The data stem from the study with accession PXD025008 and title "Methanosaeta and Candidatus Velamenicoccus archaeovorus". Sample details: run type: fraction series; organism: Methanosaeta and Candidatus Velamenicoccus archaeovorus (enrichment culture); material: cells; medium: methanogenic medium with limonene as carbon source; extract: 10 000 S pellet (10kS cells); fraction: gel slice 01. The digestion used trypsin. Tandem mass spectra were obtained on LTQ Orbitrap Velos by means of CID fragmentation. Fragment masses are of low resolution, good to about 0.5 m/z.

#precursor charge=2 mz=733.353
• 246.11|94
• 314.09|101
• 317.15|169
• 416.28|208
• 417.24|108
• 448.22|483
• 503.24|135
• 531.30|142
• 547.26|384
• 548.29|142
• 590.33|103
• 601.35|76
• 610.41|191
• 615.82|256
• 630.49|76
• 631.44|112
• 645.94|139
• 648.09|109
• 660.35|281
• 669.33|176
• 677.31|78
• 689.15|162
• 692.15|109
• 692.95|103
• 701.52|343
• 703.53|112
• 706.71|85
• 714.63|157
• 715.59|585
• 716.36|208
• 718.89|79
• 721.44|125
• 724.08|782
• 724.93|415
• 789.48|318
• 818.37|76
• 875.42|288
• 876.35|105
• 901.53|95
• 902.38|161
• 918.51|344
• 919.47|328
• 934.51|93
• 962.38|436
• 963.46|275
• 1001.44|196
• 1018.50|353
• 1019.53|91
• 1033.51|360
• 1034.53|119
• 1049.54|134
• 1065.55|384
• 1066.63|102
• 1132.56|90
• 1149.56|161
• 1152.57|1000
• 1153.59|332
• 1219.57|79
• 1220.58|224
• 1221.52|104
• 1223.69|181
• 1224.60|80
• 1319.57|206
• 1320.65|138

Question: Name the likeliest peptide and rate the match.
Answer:
* AGNASM[Oxidation]EEIVMAVK (99%)

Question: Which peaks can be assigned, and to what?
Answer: y2 246.11 | b4 314.09 | y3 317.15 | y4 448.22 | b6-NH3 531.30 | y5 547.26 | y6 660.35 | y12++ 669.33 | b7 677.31 | parent-H2O++ 724.08 | y7 789.48 | b9-NH3 902.38 | y8 918.51 | b10-NH3 1001.44 | b10 1018.50 | b10 iso1 1019.53 | y9 1065.55 | y9 iso1 1066.63 | b11-NH3 1132.56 | b11 1149.56 | y10 1152.57 | y10 iso1 1153.59 | b12 1220.58 | b12 iso1 1221.52 | y11 1223.69 | y11 iso1 1224.60 | b13 1319.57